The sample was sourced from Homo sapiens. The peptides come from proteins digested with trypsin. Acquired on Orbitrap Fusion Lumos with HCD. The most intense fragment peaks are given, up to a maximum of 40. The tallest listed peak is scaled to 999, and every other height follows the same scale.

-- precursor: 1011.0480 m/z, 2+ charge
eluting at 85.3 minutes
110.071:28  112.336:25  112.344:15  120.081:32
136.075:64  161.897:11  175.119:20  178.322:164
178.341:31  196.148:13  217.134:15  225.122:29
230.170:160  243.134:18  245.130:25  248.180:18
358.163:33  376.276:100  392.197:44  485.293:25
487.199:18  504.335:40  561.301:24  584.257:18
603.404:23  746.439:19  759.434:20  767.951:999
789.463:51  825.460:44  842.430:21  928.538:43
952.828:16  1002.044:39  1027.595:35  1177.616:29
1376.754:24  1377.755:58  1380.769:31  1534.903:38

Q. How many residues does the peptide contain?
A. The peptide has 15 residues.

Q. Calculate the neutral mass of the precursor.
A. In daltons, 2020.081, from (m/z − 1.00728) × 2.

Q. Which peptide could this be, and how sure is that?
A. (+42.01)-SLEDPFFVVRGEVQK(+229.16) (secure, 99%)

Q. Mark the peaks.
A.
120.081 immonium F
217.134 PF-CO internal
225.122 b2-H2O
230.170 tag ion
243.134 b2
245.130 PF internal
358.163 LED internal
376.276 y1
392.197 PFF internal
487.199 b4
504.335 y2
584.257 b5
603.404 y3
746.439 PFFVVR internal
759.434 y11-NH3^2
767.951 y11^2
789.463 y5
825.460 y12^2
928.538 y6-NH3
1002.044 prec-H2O^2
1534.903 y11

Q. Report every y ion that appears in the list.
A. y1, y2, y3, y5, y11 and y12.

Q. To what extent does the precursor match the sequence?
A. The deviation from the calculated m/z of 1011.0489 is -0.9 ppm.

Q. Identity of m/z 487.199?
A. For m/z 487.199, the assignment is b4: the first 4 residues (SLED), charge 1+.

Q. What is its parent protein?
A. Syntaxin-10 (STX10, O60499), residues 2 to 16.